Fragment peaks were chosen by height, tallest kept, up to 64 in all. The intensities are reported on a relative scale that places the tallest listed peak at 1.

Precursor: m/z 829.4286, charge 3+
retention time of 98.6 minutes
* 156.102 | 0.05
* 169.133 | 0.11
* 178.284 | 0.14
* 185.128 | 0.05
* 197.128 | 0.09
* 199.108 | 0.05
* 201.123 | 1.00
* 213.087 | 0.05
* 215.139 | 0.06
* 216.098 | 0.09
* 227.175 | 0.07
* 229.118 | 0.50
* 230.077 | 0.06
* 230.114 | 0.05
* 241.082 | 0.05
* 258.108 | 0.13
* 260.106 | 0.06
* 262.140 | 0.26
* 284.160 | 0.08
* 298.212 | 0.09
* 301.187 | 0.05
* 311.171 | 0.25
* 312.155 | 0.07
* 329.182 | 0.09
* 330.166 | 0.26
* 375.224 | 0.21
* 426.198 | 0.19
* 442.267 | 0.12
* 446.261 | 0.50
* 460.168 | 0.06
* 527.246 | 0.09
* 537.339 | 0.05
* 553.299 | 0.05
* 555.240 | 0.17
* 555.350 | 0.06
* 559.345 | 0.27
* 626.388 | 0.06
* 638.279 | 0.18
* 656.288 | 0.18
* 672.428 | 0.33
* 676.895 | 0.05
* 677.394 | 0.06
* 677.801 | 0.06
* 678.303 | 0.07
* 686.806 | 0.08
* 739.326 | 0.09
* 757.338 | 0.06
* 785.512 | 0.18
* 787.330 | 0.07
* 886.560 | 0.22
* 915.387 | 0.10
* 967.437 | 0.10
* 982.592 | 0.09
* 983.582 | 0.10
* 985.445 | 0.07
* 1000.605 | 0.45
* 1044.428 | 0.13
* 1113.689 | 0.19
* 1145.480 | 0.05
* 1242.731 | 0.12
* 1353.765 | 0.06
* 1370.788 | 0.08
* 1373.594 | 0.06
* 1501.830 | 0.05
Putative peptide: DITPVNDETMQEINTLLIALDK
ID confidence: 99%
Mods: none | Theoretical neutral mass: 2485.2622 Da | Backbone bonds with an ion: 14 of 21 | Observed mass: 2485.264 Da
Annotated peaks: PV-CO internal at 169.133, IA internal at 185.128, PV internal at 197.128, TP internal at 199.108, a2+ at 201.123, IT internal at 215.139, NT internal at 216.098, LL internal at 227.175, b2+ at 229.118, ND internal at 230.077, QE-CO internal at 230.114, QE internal at 258.108, MQ internal at 260.106, y2+ at 262.140, LIA internal at 298.212, PVN internal at 311.171, b3-H2O+ at 312.155, INT internal at 329.182, b3+ at 330.166, y3+ at 375.224, PVND internal at 426.198, INTL internal at 442.267, y4+ at 446.261, NDET internal at 460.168, PVNDE internal at 555.240, y5+ at 559.345, PVNDET internal at 656.288, y6+ at 672.428, y12-H2O++ at 676.895, y12-H2O++ isotope at 677.394, y7+ at 785.512, y8+ at 886.560, b9-H2O+ at 967.437, y9-H2O+ at 982.592, y9-NH3+ at 983.582, b9+ at 985.445, y9+ at 1000.605, y10+ at 1113.689, y11+ at 1242.731, y12-NH3+ at 1353.765, y12+ at 1370.788, b12+ at 1373.594, y13+ at 1501.830

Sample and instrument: The sample derives from Escherichia coli. The study develops and validates false-discovery-rate estimation for protein-protein interactions identified by crosslinking mass spectrometry in E. coli. In this dataset, complexes affinity-purified from E. coli K12 strains with endogenously SPA-tagged RpoB, NusG or YacL were crosslinked with the photoactivatable crosslinker sulfo-SDA. Crosslinked peptides were separated by size exclusion and acquired per fraction in duplicate injections to map the binding site of YacL on RNA polymerase. Conditions of this sample: run type: fraction series; strain: K12; material: affinity pull-down eluate from cell lysate; genotype: SPA-tagged nusG; treatment: anti-FLAG pull-down, bait NusG; extract: sulfo-SDA crosslinked tryptic peptides, peptide size exclusion fraction; fraction: SEC fraction 07. The protease here was trypsin. The instrument was Orbitrap Fusion Lumos.